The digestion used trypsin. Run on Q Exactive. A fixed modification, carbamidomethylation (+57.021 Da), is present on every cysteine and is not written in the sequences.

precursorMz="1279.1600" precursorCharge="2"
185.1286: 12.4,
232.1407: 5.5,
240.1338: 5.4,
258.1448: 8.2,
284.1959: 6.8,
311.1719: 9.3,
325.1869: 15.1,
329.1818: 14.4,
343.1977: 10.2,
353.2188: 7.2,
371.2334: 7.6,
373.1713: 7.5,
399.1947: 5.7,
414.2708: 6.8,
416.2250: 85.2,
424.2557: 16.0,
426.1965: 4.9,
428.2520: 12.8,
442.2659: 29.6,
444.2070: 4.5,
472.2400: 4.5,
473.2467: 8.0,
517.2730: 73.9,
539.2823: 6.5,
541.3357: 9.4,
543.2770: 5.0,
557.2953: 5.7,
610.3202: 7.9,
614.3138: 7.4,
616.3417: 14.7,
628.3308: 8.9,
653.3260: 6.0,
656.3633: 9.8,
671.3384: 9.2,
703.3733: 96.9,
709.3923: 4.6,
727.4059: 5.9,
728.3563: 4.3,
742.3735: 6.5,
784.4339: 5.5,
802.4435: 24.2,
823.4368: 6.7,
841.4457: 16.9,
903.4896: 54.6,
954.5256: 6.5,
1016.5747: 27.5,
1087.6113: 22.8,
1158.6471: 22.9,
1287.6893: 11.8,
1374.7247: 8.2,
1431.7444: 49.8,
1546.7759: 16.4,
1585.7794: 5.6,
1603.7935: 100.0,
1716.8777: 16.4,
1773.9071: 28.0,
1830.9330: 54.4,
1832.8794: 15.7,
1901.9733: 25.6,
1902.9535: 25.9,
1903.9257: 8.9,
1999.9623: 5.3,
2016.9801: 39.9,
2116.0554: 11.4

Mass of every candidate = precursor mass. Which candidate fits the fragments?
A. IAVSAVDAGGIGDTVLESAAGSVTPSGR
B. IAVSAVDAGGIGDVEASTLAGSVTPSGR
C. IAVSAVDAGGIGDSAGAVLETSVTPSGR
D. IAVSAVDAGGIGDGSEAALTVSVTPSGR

D, which is IAVSAVDAGGIGDGSEAALTVSVTPSGR. The number of matched b and y ions is 24 for A, 24 for B, 24 for C and 30 for D.

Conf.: 99%
Peak labels:
1603.7935	y17
703.3733	y7
416.2250	y4
517.2730	y5
903.4896	y9
1830.9330	y20
1431.7444	y15
2016.9801	y22
442.2659	b5
1773.9071	y19
1016.5747	y10
1901.9733	y21
802.4435	y8
1158.6471	y12
1087.6113	y11
841.4457	b10
1546.7759	y16
1716.8777	y18
424.2557	b5-H2O
616.3417	y6
329.1818	AVSA internal
185.1286	b2
1287.6893	y13
2116.0554	y23
656.3633	b7
541.3357	b6
1374.7247	y14
258.1448	AVS internal
371.2334	b4
373.1713	SAVD internal
353.2188	b4-H2O
284.1959	b3
414.2708	a5
823.4368	b10-H2O
954.5256	b11
727.4059	b8
399.1947	y4-NH3
1585.7794	y17-H2O
232.1407	y2
240.1338	AVS-H2O internal
1999.9623	y22-NH3
709.3923	b8-H2O